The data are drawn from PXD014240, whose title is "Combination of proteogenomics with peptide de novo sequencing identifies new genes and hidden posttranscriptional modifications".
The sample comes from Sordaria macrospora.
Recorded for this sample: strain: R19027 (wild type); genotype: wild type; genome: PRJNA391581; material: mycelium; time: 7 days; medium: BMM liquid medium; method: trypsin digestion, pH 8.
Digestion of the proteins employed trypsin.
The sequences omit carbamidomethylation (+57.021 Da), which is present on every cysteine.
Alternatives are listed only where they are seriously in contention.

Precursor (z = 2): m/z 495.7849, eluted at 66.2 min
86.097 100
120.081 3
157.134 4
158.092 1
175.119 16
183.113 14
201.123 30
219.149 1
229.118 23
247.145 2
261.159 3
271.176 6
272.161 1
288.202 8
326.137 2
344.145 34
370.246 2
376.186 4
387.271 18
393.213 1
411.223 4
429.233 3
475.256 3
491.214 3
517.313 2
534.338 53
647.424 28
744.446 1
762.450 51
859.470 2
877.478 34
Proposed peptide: LDDLFVLR
Estimated confidence: 0.99
Runners-up: none close
Modifications: none | Molecular formula: C46H75N11O13 | Calculated monoisotopic mass: 989.5546 Da | Mass error: +0.7 ppm | Bond coverage: 7 of 7 | Observed mass: 989.555 Da
Fragment assignments:
86.097 100 imm(L/I)
120.081 3 imm(F)
157.134 4 unknown
158.092 1 y1-NH3+
175.119 16 y1+
183.113 14 unknown
201.123 30 a2+
219.149 1 internal FV-CO
229.118 23 b2+
247.145 2 internal FV
261.159 3 internal LF
271.176 6 y2-NH3+
272.161 1 unknown
288.202 8 y2+
326.137 2 b3-H2O+
344.145 34 b3+
370.246 2 y3-NH3+
376.186 4 internal DLF
387.271 18 y3+
393.213 1 unknown
411.223 4 unknown
429.233 3 unknown
475.256 3 internal DLFV
491.214 3 internal DDLF
517.313 2 y4-NH3+
534.338 53 y4+
647.424 28 y5+
744.446 1 y6-H2O+
762.450 51 y6+
859.470 2 y7-H2O+
877.478 34 y7+